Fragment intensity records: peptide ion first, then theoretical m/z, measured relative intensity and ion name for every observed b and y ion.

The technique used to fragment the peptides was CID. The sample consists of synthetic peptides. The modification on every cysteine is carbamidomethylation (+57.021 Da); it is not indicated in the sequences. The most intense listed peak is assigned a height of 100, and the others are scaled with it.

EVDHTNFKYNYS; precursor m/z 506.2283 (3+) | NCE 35
269.113 [10][y2] 624.786 [10][b10^2] 644.783 [15][y10^2] 674.314 [5][y5] 696.295 [10][b6] 706.318 [100][b11^2]

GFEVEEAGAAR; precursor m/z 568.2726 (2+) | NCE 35
175.119 [7][y1] 205.097 [23][b2] 246.156 [23][y2] 317.193 [28][y3] 334.140 [35][b3] 374.215 [92][y4]
401.706 [1][y8^2] 433.208 [41][b4] 445.252 [51][y5] 466.228 [29][y9^2] 539.762 [6][y10^2] 562.251 [5][b5]
574.294 [26][y6] 691.293 [30][b6] 703.337 [100][y7] 762.330 [62][b7] 802.405 [67][y8] 819.352 [27][b8]
890.389 [27][b9] 931.448 [22][y9] 961.426 [19][b10]

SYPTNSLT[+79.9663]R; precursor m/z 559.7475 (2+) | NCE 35
251.103 [7][b2] 386.173 [28][y6^2] 434.700 [100][y7^2] 469.217 [1][y3] 516.232 [2][y8^2] 670.292 [2][y5]
771.340 [1][y6] 868.392 [25][y7]

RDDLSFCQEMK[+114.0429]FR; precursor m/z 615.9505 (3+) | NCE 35
175.119 [4][y1] 272.135 [7][b2] 282.666 [3][y3^2] 294.143 [3][b5^2] 322.187 [52][y2] 348.187 [18][y4^2]
367.677 [20][b6^2] 387.162 [11][b3] 412.708 [8][y5^2] 447.692 [15][b7^2] 476.737 [11][y6^2] 500.246 [32][b4]
511.722 [4][b8^2] 556.752 [46][y7^2] 564.325 [83][y3] 576.243 [56][b9^2] 587.278 [100][b5] 630.287 [13][y8^2]
641.763 [10][b10^2] 673.803 [18][y9^2] 695.366 [83][y4] 730.345 [10][y10^2] 734.347 [100][b6] 762.832 [39][b11^2]
787.858 [8][y11^2] 824.408 [63][y5] 836.366 [24][b12^2] 845.372 [3][y12^2] 894.377 [30][b7] 952.467 [39][y6]
1022.436 [14][b8] 1112.498 [6][y7] 1151.479 [15][b9] 1282.519 [6][b10]

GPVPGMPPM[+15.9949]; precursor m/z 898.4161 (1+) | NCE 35
263.106 [3][y2] 360.159 [65][y3] 491.199 [5][y4] 539.265 [10][b6] 636.317 [5][b7] 645.273 [100][y6]
733.370 [6][b8] 744.342 [3][y7]

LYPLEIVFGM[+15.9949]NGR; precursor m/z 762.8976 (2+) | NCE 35
277.155 [2][b2] 346.183 [2][y3] 493.219 [3][y4] 550.240 [18][y5] 616.334 [11][b5] 624.824 [100][y11^2]
697.309 [20][y6] 706.356 [2][y12^2] 729.418 [8][b6] 796.377 [12][y7] 828.487 [11][b7] 909.461 [7][y8]
975.555 [13][b8] 1032.576 [3][b9] 1038.504 [5][y9] 1179.612 [2][b10] 1248.641 [7][y11]

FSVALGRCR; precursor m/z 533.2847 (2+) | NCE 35
175.119 [31][y1] 235.108 [56][b2] 274.640 [22][y4^2] 331.182 [31][y5^2] 334.176 [31][b3] 335.150 [59][y2]
366.700 [59][y6^2] 405.213 [44][b4] 416.235 [100][y7^2] 459.751 [97][y8^2] 491.251 [12][y3] 518.297 [50][b5]
548.272 [66][y4] 575.319 [6][b6] 661.356 [47][y5] 731.420 [50][b7] 732.393 [66][y6] 831.462 [12][y7]
891.451 [53][b8] 918.494 [6][y8]

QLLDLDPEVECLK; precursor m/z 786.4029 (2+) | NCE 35
242.150 [2][b2] 355.234 [4][b3] 420.228 [3][y3] 437.721 [1][y7^2] 470.261 [4][b4] 549.270 [9][y4]
583.345 [4][b5] 648.339 [3][y5] 665.832 [3][y11^2] 698.372 [11][b6] 777.381 [100][y6] 874.434 [71][y7]
989.461 [39][y8] 1023.536 [3][b9] 1102.545 [13][y9] 1152.578 [1][b10] 1217.572 [14][y10] 1330.656 [13][y11]

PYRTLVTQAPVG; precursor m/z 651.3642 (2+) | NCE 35
272.160 [38][y3] 343.198 [15][y4] 417.224 [5][b3] 471.256 [4][y5] 480.269 [4][b8^2] 515.788 [18][b9^2]
518.272 [2][b4] 564.314 [28][b10^2] 572.304 [19][y6] 602.838 [2][y11^2] 613.848 [52][b11^2] 631.356 [7][b5]
671.372 [2][y7] 730.425 [47][b6] 784.456 [1][y8] 831.472 [10][b7] 885.504 [2][y9] 959.531 [27][b8]
1030.568 [100][b9] 1041.605 [3][y10]